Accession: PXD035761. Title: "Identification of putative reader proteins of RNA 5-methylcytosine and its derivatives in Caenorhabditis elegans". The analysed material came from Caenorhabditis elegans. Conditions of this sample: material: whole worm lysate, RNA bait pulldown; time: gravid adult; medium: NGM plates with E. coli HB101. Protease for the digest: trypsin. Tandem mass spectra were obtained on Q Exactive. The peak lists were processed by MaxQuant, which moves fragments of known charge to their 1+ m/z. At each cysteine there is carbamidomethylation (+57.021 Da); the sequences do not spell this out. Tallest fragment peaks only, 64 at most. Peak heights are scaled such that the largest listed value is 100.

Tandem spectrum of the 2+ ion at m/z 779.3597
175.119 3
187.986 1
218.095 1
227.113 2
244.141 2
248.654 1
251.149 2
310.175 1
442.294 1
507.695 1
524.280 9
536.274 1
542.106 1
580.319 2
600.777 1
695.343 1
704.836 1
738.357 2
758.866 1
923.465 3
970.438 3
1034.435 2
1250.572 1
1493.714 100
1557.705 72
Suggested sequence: SRPGCM[Oxidation]ITDTTFR
Confidence in the match: 85%
Runners-up: something unlisted (prob. 15%)
Modified residues: oxidation on M6; Calculated monoisotopic mass: 1556.7075 Da; Error: -1.7 ppm; Matched intensity: 42%; Cleavages seen: 3 of 12; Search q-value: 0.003; From protein: Pyruvate carboxylase 1 (pyc-1, O17732); Protein's organism: Caenorhabditis elegans; Observed mass: 1556.705 Da; Order not fixed by the main ion series: S1-R2, P3-D9, T10-F12
Assigned peaks: prec = 1557.705; y4 = 524.280; b9-CH4SO = 970.438; y1 = 175.119; b2-NH3 = 227.113; b9 = 1034.435; b2 = 244.141